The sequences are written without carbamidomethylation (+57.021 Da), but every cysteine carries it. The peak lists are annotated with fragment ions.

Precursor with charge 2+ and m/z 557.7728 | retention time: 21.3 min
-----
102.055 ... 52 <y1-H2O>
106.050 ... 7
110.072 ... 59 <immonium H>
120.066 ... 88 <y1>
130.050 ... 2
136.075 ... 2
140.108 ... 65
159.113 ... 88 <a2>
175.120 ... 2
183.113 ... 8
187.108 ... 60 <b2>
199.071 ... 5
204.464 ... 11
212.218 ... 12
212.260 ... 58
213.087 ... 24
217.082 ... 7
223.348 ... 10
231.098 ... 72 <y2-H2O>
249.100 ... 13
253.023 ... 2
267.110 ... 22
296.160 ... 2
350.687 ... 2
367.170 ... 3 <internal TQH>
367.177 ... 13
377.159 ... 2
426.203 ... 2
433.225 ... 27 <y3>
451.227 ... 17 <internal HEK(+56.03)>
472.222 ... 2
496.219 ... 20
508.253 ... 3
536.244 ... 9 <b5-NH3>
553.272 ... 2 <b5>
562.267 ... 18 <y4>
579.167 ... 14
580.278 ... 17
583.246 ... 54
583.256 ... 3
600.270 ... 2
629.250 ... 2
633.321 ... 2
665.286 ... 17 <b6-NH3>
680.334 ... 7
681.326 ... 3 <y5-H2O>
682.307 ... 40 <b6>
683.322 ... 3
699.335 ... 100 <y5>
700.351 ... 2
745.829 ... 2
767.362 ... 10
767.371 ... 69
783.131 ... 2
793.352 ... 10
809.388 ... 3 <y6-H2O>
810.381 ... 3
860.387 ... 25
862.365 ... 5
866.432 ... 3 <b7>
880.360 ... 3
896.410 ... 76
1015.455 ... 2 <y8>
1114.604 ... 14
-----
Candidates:
* VSTQHEK(+56.03)ET (probable, 90%)
PTMs: propionylation on K7
Chemical formula: C46H75N13O19
Theoretical neutral mass: 1113.5302 Da
Precursor mass error: +0.7 ppm
Share of listed intensity explained: 52%
Bond coverage: 7 of 8
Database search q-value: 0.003
Organism: Saccharomyces cerevisiae
Measured neutral mass: 1113.531 Da

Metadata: The sample analysed here came from Saccharomyces cerevisiae. The study develops a filter-aided sample preparation method using acidified ethanol to extract histones from yeast and mammalian cells, aiming to preserve histone integrity and prevent H3 N-terminal clipping. Histone modifications are then profiled by LC-MS/MS, including in fungal clinical isolates available in small amounts. Proteolysis: trypsin. The mass spectrometer was Q Exactive HF.